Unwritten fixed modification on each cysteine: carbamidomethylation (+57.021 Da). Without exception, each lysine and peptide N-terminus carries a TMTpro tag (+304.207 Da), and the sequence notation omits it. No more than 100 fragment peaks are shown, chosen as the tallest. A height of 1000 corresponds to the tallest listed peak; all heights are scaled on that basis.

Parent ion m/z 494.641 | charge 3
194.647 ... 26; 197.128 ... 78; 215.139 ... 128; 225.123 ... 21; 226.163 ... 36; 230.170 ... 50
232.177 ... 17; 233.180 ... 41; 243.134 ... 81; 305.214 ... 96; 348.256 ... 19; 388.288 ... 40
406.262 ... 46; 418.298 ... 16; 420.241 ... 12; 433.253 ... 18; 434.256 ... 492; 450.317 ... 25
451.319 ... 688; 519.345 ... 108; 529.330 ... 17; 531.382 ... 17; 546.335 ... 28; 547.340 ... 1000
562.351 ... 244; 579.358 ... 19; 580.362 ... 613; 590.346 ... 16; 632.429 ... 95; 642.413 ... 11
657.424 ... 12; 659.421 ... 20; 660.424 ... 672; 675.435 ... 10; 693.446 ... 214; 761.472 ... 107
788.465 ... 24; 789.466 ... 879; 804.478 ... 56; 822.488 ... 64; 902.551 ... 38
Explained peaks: y1 +K at 451.319; y1++ at 226.163; y2 +E at 580.362; y3 +L at 693.446; y4 +E at 822.488; b1 +E at 434.256; b2 +L at 547.340; b3 +L at 660.424; b4 +E at 789.466; b5 +L at 902.551; y2-H2O at 562.351; y3-H2O at 675.435; y4-H2O at 804.478; b2-H2O at 529.330; b3-H2O at 642.413; a1 at 406.262; a2 at 519.345; a3 at 632.429; a4 at 761.472; internal LE-CO at 215.139; internal LE-H2O at 225.123; internal LE at 243.134; intact tag at 305.214
Likeliest peptide: ELLELEK, almost certain, 99%
Formula: C55[13C]14H118N10[15N]4O20
Share of listed intensity explained: 92%
Backbone bonds with an ion: 6 of 6

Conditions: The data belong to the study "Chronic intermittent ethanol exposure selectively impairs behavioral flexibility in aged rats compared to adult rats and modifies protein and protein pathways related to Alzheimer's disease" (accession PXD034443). The sample material stems from Rattus norvegicus. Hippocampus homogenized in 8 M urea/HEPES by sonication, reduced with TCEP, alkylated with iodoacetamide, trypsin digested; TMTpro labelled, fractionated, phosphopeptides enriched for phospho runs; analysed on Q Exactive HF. Conditions of this sample: material: hippocampus; time: aged (70 weeks old at start); tmt mix: ethanol gavage and water gavage rats; fraction: 23. Protein digestion was performed with trypsin. MS/MS acquired on Q Exactive HF.